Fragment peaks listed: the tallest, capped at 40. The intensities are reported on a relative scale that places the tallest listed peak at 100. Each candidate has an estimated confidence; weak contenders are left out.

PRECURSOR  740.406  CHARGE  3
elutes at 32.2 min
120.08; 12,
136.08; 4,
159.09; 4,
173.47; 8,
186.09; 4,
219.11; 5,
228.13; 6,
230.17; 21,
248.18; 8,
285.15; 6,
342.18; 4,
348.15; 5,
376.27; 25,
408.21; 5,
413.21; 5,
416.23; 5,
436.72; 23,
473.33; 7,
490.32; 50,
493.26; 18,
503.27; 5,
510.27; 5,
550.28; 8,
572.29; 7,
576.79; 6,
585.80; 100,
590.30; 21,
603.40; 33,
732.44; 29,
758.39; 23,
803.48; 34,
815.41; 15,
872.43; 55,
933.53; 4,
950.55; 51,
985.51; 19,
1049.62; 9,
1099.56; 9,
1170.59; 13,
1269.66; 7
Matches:
1. [TMT6plex]-ADSSPAGGLNAVFAEINK[TMT6plex] (99%)
Modifications: a TMT 6/10/11-plex tag on the N-terminus and a TMT 6/10/11-plex tag on K18 | Matched intensity: 71% | Cleavages seen: 15 of 17 | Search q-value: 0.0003
Ion assignments: Imm-F (120.08) | int NA (186.09) | int FA (219.11) | int LN (228.13) | cleaved tag (230.17) | int GLN (285.15) | int GGLN (342.18) | int FAE (348.15) | y1+ (376.27) | b2+ (416.23) | y2+ (490.32) | b3+ (503.27) | int PAGGLN (510.27) | b4-H2O+ (572.29) | b4+ (590.30) | y3+ (603.40) | y4+ (732.44) | b6+ (758.39) | y5+ (803.48) | b7+ (815.41) | b8+ (872.43) | y6-NH3+ (933.53) | y6+ (950.55) | b9+ (985.51) | y7+ (1049.62) | b10+ (1099.56) | b11+ (1170.59) | b12+ (1269.66)

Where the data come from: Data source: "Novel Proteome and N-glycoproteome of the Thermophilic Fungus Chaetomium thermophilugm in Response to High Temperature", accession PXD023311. Sample source (organism): Thermochaetoides thermophila. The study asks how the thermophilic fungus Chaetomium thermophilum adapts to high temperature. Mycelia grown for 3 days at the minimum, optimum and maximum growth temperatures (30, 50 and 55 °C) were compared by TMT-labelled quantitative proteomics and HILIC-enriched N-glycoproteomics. Conditions of this sample: strain: CGMCC 3.17990; material: mycelium; medium: CCM medium; time: 3 days growth; temperature: 30, 50 and 55 °C mixed in one TMT set; fraction: 6. enzyme=trypsin. How were the spectra acquired? On Q Exactive Plus, using HCD.